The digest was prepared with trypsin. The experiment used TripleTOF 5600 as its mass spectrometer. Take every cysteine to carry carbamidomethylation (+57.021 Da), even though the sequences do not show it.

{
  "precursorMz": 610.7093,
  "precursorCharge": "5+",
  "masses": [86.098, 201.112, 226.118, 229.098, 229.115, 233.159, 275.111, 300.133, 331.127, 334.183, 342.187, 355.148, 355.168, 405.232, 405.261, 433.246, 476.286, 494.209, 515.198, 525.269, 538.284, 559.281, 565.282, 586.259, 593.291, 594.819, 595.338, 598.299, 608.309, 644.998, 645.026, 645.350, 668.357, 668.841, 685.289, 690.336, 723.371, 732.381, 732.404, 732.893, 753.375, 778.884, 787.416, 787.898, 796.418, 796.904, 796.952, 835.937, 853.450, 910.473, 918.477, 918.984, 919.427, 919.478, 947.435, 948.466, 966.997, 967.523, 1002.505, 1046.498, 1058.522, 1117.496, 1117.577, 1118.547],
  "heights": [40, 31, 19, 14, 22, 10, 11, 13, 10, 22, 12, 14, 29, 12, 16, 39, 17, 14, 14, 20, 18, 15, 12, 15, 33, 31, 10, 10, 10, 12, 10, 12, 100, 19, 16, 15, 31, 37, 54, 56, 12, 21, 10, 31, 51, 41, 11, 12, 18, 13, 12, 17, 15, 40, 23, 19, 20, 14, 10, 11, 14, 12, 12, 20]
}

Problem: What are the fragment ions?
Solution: imm(L/I) at 86.098, int. PQ at 226.118, b3 at 334.183, int. PML at 342.187, b4 at 433.246, y4 at 476.286, int. CPQE at 515.198, int. PQEVA at 525.269, y8^2 at 538.284, y9^2 at 594.819, y15^3 at 644.998, y10^2 at 668.357, b6 at 690.336, y11-H2O^2 at 723.371, y11^2 at 732.381, y19^3 at 787.416, y12-NH3^2 at 787.898, y12^2 at 796.418, y14^2 at 918.477, y14^2 isotope at 918.984, b8 at 947.435, y15^2 at 966.997, y16^2 at 1002.505, b9 at 1046.498, y8-NH3 at 1058.522

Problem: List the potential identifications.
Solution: LGYVCPQEVAPMLQQFIRPWCTSLR - near certain, 99%

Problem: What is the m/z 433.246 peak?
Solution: It is b4 at m/z 433.246: the first 4 residues (LGYV), charge 1+.

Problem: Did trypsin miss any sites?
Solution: None.

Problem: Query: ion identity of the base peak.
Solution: The ion y10^2 accounts for m/z 668.357: the last 10 residues (FIRPWCTSLR), charge 2+.

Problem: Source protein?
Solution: Transportin-1 (TNPO1, Q92973), residues 786 to 810; number of other genes with the same peptide: 1.